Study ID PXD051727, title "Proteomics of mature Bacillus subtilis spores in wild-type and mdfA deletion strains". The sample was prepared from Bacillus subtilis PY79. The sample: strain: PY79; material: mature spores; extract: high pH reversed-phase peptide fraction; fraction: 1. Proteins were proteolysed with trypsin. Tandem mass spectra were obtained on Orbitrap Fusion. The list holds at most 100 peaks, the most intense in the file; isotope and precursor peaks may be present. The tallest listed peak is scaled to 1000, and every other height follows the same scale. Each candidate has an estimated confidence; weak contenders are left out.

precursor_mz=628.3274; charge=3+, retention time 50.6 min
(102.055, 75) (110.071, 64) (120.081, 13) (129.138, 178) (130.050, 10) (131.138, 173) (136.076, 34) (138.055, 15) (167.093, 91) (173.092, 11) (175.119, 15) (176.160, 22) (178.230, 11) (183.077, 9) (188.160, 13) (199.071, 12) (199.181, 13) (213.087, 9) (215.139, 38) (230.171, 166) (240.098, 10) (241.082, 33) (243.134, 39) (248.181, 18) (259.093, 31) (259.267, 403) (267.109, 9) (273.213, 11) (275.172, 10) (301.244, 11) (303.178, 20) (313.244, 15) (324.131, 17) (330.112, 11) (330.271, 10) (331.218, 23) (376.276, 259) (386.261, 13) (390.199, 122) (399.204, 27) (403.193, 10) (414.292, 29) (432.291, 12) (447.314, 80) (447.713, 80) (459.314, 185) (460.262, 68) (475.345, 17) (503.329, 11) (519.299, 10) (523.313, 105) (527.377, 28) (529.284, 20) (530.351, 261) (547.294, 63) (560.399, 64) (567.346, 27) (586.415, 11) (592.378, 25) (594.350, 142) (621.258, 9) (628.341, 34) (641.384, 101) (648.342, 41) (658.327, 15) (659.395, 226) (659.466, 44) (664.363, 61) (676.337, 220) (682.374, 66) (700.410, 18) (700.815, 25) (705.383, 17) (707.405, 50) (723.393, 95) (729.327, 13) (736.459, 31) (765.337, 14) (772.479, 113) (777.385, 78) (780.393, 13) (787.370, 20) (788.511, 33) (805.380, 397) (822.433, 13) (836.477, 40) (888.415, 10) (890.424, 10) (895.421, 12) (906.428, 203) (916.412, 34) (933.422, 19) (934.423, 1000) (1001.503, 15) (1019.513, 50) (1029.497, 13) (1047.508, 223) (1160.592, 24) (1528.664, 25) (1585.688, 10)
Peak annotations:
mz,ion
376.276,y1+
523.313,y2+
594.350,y3+
723.393,y4+
836.477,y5+
331.218,b1+
460.262,b2+
547.294,b3+
676.337,b4+
805.380,b5+
934.423,b6+
1047.508,b7+
1160.592,b8+
459.314,y2-CH4SO+
530.351,y3-CH4SO+
659.395,y4-CH4SO+
705.383,y4-H2O+
772.479,y5-CH4SO+
529.284,b3-H2O+
658.327,b4-H2O+
787.370,b5-H2O+
916.412,b6-H2O+
1029.497,b7-H2O+
519.299,a3+
648.342,a4+
777.385,a5+
906.428,a6+
1019.513,a7+
215.139,EI-CO internal
241.082,EE-H2O internal
243.134,EI internal
259.093,EE internal
102.055,immonium E
230.171,tag ion
129.138,tag reporter
131.138,tag reporter
Suggested sequence: (+229.16)-TESEEEILEAM(+15.99)K(+229.16)
Reliability: 99%
Also possible: n/a
PTMs: a TMT 6/10/11-plex tag on the N-terminus, oxidation on M11 and a TMT 6/10/11-plex tag on K12
Elemental formula: C74[13C]8H137N15[15N]2O30S
Theoretical neutral mass: 1881.9647 Da
Error: -2.3 ppm
Intensity explained: 69%
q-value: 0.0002
Protein: Putative acetyltransferase YjbC (yjbC, O31601)
Species: Bacillus subtilis
Observed mass: 1881.960 Da